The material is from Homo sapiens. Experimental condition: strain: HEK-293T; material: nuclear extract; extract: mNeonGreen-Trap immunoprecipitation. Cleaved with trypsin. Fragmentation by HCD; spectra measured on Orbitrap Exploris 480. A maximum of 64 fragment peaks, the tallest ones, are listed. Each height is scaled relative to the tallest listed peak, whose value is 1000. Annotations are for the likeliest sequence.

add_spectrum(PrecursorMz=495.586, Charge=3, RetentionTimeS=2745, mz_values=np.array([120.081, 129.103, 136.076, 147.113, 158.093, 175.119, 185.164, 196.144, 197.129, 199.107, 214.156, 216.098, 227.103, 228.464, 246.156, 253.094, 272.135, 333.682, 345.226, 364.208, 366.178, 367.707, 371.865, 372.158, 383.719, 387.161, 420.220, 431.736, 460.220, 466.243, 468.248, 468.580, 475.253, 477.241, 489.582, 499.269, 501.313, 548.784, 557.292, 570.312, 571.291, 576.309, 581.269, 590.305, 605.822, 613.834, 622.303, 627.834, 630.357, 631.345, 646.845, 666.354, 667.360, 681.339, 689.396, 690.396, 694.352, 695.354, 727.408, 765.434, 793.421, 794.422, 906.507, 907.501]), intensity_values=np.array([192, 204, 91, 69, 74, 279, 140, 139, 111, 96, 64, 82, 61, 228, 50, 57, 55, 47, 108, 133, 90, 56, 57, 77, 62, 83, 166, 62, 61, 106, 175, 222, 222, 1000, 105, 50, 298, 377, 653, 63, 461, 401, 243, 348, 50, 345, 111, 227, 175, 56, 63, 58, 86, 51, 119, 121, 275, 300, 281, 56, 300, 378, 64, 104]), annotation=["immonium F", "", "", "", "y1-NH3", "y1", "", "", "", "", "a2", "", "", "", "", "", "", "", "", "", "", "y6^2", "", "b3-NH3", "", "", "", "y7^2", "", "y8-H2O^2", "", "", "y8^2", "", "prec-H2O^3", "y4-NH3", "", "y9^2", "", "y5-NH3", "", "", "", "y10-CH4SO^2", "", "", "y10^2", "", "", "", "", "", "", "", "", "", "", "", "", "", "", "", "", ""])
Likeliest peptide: QLM(+15.99)FSQFAQGRR (0.99)
Monoisotopic mass: 1483.7354 Da; Intensity explained: 20%; Cleavages seen: 6 of 11; From protein: Ubiquitin-associated domain-containing protein 2 (UBAC2, Q8NBM4); Organism: Homo sapiens; Precursor neutral mass: 1483.736 Da; Order not shown by the fragments: Q1-L2, F7-R11
Likely interfering peptide: SQIHDIVLVGGSTR, charge 3, m/z 494.61; its peaks: b2 = 216.098 | y4 = 420.220 | y5 = 477.241 | y6 = 576.309 | b5 = 581.269 | y7 = 689.396 | b6 = 694.352 | b7 = 793.421 | b8 = 906.507